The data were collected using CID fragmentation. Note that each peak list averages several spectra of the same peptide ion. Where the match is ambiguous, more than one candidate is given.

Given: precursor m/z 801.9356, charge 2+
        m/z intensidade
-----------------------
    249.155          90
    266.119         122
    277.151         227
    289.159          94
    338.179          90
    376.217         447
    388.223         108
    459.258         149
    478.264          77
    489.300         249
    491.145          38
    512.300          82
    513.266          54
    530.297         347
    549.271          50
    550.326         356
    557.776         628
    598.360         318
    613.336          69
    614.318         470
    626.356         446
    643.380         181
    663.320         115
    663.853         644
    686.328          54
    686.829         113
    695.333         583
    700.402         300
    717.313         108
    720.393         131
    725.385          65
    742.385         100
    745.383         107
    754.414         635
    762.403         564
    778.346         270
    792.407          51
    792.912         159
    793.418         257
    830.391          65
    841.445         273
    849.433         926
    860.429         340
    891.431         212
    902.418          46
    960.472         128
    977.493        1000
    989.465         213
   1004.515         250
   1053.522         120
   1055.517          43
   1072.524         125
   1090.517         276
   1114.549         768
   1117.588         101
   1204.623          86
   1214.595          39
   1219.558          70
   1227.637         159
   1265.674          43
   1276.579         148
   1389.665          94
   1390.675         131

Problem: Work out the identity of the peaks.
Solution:
y2 338.179
y4 550.326
y6 762.403
y7 849.433
y8 977.493
y9 1114.549
y9++ 557.776
y10 1227.637
y10++ 614.318
y11++ 663.853
y12++ 720.393
b2 277.151
b3 376.217
b4 489.300
b5 626.356
b6 754.414
b7 841.445
b9 1053.522
b11 1265.674
y6-NH3 745.383
y8-NH3 960.472
a2 249.155
a5 598.360
p-H2O++ 792.912
p-NH3++ 793.418
internal-HQ 266.119
internal-VLHQ 478.264

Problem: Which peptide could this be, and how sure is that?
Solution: YLVLHQSPDLVYR
Reliability: confident, 99%

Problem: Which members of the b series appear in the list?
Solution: b2, b3, b4, b5, b6, b7, b9 and b11.

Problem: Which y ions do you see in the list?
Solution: y2, y4, y6, y7, y8, y9, y10, y11 and y12.